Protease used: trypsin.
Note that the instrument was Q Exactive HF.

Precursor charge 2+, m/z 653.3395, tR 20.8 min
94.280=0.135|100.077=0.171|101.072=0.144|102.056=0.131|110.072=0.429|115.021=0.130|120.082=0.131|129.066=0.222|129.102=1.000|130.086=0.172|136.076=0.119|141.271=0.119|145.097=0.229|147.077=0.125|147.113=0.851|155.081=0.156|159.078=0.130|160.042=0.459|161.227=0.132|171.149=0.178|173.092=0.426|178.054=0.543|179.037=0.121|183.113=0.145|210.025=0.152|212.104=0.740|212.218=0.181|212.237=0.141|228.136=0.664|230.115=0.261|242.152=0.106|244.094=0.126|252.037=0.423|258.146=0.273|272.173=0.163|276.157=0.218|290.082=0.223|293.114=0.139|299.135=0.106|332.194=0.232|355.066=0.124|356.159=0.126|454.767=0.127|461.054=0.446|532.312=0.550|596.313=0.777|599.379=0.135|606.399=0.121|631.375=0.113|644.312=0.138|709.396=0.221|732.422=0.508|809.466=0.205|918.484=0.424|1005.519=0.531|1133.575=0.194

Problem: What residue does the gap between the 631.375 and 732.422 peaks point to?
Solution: For a gap of 101.047, the match is threonine (T), with residue mass 101.048.

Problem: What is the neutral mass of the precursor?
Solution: Computed: 1304.664 Da. Method: (m/z − 1.00728) × 2.

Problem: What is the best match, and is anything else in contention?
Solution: ATGASGETVTVNAK
Reliability: firm, 99%

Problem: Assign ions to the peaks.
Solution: 147.113 -> y1 +K; 332.194 -> y3 +NA; 532.312 -> y5 +TV; 631.375 -> y6 +V; 732.422 -> y7 +T; 918.484 -> y9 +GE; 1005.519 -> y10 +S; 1133.575 -> y12 +GA; 173.092 -> b2 +AT; 230.115 -> b3 +G; 129.102 -> y1-H2O; 130.086 -> y1-NH3; 155.081 -> b2-H2O; 212.104 -> b3-H2O; 145.097 -> a2; 102.056 -> imm(E)

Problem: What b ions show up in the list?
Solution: b2 and b3.

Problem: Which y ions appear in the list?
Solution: y1, y3, y5, y6, y7, y9, y10 and y12.